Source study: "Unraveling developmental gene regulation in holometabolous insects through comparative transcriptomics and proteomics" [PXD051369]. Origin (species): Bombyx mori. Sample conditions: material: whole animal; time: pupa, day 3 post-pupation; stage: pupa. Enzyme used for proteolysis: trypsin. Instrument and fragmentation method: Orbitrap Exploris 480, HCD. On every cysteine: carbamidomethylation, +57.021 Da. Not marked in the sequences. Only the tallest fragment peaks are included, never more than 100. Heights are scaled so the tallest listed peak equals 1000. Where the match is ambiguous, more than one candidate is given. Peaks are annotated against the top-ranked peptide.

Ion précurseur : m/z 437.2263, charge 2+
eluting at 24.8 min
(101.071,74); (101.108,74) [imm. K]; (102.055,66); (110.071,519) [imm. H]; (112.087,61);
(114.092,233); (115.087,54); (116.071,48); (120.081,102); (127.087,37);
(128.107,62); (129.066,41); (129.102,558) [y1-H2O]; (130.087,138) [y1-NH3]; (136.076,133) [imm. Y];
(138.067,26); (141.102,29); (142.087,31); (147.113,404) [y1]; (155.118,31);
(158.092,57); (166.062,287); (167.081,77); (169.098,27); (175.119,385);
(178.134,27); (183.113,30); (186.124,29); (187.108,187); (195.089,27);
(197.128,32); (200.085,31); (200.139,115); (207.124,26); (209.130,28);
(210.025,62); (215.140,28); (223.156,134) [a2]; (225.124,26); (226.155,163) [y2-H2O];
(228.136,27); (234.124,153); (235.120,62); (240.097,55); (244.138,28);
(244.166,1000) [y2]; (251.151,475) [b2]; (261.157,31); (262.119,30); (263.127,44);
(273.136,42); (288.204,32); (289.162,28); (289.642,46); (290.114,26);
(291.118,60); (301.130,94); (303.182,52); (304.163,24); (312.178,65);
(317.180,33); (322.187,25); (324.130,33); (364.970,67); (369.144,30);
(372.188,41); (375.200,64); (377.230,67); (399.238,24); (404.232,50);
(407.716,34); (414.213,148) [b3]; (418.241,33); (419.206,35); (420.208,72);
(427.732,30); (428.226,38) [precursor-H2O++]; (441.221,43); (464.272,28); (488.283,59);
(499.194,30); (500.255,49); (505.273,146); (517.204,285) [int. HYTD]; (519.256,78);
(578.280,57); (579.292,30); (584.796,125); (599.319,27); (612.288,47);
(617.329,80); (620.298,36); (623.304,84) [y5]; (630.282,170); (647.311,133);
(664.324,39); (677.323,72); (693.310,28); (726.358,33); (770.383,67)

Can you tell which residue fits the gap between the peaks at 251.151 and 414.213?
The spacing of 163.062 matches tyrosine (Y), whose residue mass is 163.063.

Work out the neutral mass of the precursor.
872.438 Da, i.e. (m/z − 1.00728) × 2.

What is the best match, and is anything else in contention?
IHYTDPK (fairly high)

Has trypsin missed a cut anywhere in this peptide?
No.

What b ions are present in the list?
b2 and b3.